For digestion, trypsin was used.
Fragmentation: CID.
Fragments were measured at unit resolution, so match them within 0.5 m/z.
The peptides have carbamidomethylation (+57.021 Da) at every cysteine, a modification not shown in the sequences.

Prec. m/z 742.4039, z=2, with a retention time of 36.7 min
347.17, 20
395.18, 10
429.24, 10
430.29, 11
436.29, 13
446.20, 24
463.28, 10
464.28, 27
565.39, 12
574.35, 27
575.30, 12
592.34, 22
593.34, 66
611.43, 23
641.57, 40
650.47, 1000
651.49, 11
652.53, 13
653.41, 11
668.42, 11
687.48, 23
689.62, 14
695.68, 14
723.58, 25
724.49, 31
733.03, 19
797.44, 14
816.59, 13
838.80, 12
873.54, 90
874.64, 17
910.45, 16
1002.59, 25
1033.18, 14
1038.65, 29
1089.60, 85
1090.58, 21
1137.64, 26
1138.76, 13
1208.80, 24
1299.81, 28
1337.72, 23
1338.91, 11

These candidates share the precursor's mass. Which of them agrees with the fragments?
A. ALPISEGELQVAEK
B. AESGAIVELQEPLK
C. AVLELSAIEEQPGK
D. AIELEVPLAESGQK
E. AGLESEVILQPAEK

A
The matched b and y ions number 19 for A, 2 for B, 5 for C, 4 for D and 4 for E.

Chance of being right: 0.99
Marked peaks:
| m/z | ion |
|---|---|
| 347.17 | y3 |
| 446.20 | y4 |
| 574.35 | y5 |
| 687.48 | y6 |
| 873.54 | y8 |
| 1002.59 | y9 |
| 1089.60 | y10 |
| 1299.81 | y12 |
| 650.47 | y12++ |
| 611.43 | b6 |
| 668.42 | b7 |
| 797.44 | b8 |
| 1038.65 | b10 |
| 1137.64 | b11 |
| 1208.80 | b12 |
| 1337.72 | b13 |
| 641.57 | y12-H2O++ |
| 464.28 | b5-H2O |
| 575.30 | y5 iso1 |
| 874.64 | y8 iso1 |
| 1090.58 | y10 iso1 |
| 1138.76 | b11 iso1 |
| 1338.91 | b13 iso1 |